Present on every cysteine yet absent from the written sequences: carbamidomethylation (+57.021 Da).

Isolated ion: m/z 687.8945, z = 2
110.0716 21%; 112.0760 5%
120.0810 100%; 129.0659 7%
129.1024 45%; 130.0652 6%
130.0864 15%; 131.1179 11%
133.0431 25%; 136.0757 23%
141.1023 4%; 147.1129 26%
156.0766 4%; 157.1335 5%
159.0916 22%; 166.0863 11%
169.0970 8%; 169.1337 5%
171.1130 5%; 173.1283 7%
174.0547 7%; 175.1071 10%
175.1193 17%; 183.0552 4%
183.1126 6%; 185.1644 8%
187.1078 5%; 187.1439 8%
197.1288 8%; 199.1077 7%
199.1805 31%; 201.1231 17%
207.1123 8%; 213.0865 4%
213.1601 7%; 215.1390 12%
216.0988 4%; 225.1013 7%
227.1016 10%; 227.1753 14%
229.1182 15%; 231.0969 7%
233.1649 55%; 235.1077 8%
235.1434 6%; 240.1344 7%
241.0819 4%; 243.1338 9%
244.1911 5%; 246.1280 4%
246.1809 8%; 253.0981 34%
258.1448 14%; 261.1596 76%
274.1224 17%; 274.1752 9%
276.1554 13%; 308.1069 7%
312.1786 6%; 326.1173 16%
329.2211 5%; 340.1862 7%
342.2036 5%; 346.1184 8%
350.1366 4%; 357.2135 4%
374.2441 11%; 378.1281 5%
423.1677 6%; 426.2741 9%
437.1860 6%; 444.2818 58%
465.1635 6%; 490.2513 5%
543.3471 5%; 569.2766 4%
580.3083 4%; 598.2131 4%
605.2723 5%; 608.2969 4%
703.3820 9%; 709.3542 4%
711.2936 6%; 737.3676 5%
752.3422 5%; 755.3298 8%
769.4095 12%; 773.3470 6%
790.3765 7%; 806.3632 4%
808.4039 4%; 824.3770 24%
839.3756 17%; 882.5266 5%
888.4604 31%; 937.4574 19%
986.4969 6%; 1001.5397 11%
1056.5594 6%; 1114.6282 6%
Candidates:
#1 FLLLGQCVPTVK (firm)
Molecular formula: C64H107N15O16S
Error: +0.3 ppm
Matched intensity: 41%
Bond coverage: 8 of 11
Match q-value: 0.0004
Stretches of unproven order: F1-L2, G5-Q6, P9-T10
What each peak is: Imm-F (120.0810) | b_2 (261.1596) | y_4 (444.2818) | a_2 (233.1649) | y_1-18 (129.1024) | y_8 (888.4604) | y_1 (147.1129) | Imm-C(cam) (133.0431) | y_1-17 (130.0864) | y_9 (1001.5397) | b_3 (374.2441) | y_6 (703.3820) | y_4-18 (426.2741) | int GQC (346.1184) | y_2 (246.1809) | y_10 (1114.6282) | y_3-18 (329.2211) | y_5 (543.3471)

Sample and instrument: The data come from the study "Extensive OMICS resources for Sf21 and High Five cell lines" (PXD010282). Organisms in this study: Spodoptera frugiperda and Trichoplusia ni. Digestion: trypsin. The peak lists were processed by MaxQuant, which moves fragments of known charge to their 1+ m/z.